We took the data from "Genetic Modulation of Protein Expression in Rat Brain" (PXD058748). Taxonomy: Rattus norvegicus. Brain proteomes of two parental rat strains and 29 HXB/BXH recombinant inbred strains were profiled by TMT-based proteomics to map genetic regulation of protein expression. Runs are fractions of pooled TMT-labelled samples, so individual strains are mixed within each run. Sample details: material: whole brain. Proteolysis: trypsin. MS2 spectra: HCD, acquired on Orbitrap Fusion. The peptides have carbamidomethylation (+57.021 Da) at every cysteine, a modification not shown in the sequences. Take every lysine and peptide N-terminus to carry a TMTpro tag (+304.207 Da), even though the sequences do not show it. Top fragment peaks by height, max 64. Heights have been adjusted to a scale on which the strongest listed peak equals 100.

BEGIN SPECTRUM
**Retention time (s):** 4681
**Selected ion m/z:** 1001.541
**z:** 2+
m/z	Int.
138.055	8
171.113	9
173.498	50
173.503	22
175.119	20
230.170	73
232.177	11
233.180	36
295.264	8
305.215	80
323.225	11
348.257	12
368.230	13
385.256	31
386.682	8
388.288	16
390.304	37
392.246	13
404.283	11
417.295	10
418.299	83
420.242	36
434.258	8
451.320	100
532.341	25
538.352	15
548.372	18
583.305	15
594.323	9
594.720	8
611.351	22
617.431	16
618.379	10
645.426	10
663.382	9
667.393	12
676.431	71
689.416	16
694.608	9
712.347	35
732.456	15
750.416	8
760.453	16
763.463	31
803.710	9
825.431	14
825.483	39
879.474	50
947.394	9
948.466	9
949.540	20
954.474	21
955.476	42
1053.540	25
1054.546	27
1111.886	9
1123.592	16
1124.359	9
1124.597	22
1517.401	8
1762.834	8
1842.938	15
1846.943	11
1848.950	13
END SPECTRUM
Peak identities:
y(1) +K	451.320
y(3) +PQ	676.431
y(4) +S	763.463
y(5) +W	949.540
b(1) +D	420.242
b(2) +Y	583.305
b(3) +E	712.347
b(4) +I	825.431
b(5) +E	954.474
b(6) +V	1053.540
a(1)	392.246
cleaved tag	305.215
b(6) iso1	1054.546
Proposed peptide: DYEIEVWSPQK, probability 99%
Formula: C80[13C]14H142N16[15N]4O27
Theoretical neutral mass: 2001.0704 Da
Neutral mass: 2001.067 Da
Order not shown by the fragments: P9-Q10